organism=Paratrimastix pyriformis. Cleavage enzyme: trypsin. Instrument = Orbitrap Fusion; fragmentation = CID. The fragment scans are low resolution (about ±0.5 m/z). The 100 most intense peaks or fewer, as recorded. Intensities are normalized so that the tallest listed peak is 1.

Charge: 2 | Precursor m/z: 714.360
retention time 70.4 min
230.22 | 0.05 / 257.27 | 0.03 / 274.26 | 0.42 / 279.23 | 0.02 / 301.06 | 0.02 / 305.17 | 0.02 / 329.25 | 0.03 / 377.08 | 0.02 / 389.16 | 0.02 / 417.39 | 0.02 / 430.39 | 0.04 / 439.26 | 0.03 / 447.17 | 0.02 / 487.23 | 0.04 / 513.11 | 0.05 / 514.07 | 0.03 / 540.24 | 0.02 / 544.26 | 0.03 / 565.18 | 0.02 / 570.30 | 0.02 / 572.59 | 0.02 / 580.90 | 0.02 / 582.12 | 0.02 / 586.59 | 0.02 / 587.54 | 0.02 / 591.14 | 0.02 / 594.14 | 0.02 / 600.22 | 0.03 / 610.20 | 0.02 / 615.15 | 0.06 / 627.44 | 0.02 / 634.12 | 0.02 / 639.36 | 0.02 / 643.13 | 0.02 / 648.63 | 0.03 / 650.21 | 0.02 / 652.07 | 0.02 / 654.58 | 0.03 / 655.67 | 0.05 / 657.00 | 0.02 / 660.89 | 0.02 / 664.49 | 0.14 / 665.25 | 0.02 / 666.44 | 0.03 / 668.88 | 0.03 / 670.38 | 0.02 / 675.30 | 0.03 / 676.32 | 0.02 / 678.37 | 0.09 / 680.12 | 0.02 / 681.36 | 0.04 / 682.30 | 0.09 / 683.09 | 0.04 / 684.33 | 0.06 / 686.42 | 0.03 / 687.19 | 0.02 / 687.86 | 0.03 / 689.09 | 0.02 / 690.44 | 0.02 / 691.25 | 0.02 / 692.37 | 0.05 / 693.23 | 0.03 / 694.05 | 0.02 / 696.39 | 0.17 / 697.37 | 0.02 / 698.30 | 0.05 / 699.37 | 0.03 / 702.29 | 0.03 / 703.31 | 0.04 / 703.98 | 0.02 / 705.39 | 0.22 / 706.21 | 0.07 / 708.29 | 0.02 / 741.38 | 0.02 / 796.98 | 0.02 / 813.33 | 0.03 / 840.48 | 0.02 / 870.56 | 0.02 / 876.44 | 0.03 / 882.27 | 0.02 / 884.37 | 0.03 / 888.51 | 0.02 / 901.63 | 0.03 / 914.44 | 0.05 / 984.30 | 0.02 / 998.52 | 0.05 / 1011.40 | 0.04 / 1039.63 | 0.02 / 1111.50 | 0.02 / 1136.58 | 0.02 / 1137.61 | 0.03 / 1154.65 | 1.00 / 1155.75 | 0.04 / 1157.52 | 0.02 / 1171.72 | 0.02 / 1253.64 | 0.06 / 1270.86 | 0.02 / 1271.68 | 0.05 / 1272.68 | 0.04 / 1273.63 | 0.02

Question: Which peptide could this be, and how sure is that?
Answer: (tmt)-SLNATC(cam)YDVR
Posterior probability: 0.99
Other possibilities: none found

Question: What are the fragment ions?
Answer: 1154.65 is b8 | 274.26 is y2 | 705.39 is precursor-H2O++ | 1253.64 is b9 | 998.52 is y8 | 1155.75 is b8 M+1 | 430.39 is b2 | 257.27 is y2-NH3 | 884.37 is y7 | 1137.61 is b8-NH3 | 813.33 is y6 | 876.44 is b6 | 1111.50 is y9 | 1039.63 is b7

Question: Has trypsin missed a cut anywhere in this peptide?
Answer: None present.